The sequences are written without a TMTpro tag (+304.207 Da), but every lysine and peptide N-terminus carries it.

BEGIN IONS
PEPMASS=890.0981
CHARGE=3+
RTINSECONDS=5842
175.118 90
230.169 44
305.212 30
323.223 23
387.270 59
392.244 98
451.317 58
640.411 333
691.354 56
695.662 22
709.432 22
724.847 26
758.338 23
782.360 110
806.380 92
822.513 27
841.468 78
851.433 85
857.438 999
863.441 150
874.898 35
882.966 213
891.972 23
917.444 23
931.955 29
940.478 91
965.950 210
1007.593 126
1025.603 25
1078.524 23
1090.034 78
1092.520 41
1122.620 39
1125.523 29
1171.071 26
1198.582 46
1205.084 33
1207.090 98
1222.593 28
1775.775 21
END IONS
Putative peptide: SPSDDGSGGIRDDGQLS[Phospho]PGVLVR (highly likely)
Mods: phosphorylation on S17; Calculated mass: 2667.2826 Da; Bonds covered: 9 of 22; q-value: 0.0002; Precursor neutral mass: 2667.272 Da; Order not fixed by the main ion series: P2-D4, G6-D12, G14-Q15, L16-S17, P18-V20, L21-V22
Ions assigned: y1 (175.118), cleaved tag (305.212), y3 (387.270), b1 (392.244), y6 (640.411), b4 (691.354), y7-H3PO4 (709.432), b12++ (724.847), b13++ (782.360), b5 (806.380), y8-H3PO4 (822.513), p-H3PO4+++ (857.438), b15++ (874.898), y18-H3PO4++ (882.966), y18++ (931.955), y19-H3PO4++ (940.478), b17-H3PO4++ (965.950), y10-H3PO4 (1007.593), y22-H3PO4++ (1090.034), b20-H3PO4++ (1092.520), y11-H3PO4 (1122.620)

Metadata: The sample: fraction: 5. Cleaved with trypsin. Fragmentation = HCD.